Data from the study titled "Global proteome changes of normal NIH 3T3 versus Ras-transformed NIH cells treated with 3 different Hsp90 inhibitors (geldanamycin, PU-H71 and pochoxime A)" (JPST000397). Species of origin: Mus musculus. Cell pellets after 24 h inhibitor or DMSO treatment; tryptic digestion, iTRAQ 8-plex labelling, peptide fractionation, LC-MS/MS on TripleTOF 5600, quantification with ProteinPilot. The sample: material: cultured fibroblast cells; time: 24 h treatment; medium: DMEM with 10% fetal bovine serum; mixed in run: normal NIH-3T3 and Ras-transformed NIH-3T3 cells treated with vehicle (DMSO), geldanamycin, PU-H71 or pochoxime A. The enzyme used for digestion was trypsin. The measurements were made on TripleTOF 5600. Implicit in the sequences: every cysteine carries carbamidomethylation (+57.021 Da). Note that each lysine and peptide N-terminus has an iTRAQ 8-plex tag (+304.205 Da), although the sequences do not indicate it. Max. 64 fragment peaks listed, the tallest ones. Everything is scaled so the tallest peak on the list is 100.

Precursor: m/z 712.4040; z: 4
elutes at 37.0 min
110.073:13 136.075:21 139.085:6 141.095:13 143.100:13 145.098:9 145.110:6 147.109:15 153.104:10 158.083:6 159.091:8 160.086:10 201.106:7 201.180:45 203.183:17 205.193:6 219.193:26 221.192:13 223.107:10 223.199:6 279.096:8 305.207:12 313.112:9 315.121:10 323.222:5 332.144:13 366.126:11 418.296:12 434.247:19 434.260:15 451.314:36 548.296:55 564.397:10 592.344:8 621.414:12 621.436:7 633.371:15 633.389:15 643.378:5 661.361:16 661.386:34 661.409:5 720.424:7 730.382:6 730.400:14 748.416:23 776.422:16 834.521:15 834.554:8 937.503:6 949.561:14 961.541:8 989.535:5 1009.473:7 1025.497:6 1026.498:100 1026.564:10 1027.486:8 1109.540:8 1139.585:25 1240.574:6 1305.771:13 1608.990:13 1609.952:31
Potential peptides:
  ENLSYDLVPMKNGGVGIK	0.99
Elemental formula: C106[13C]21H212N31[15N]3O36S; Theoretical neutral mass: 2845.6140 Da; Matched intensity: 46%; Source protein: Heat shock protein 105 kDa (Hsph1, Q61699); Protein positions: 85-102; Taxon: Mus musculus; Observed mass: 2845.587 Da
Interpreted peaks: [(136.075, "imm Y"), (279.096, "int. YD"), (366.126, "int. SYD"), (434.260, "b1"), (451.314, "y1"), (548.296, "b2"), (564.397, "y2"), (621.414, "y3"), (633.389, "a3"), (643.378, "b3-H2O"), (661.386, "b3"), (730.400, "b4-H2O"), (748.416, "b4"), (834.521, "y6"), (1009.473, "b6-NH3"), (1026.498, "b6"), (1026.564, "b13-H2O++"), (1139.585, "b7"), (1608.990, "y10")]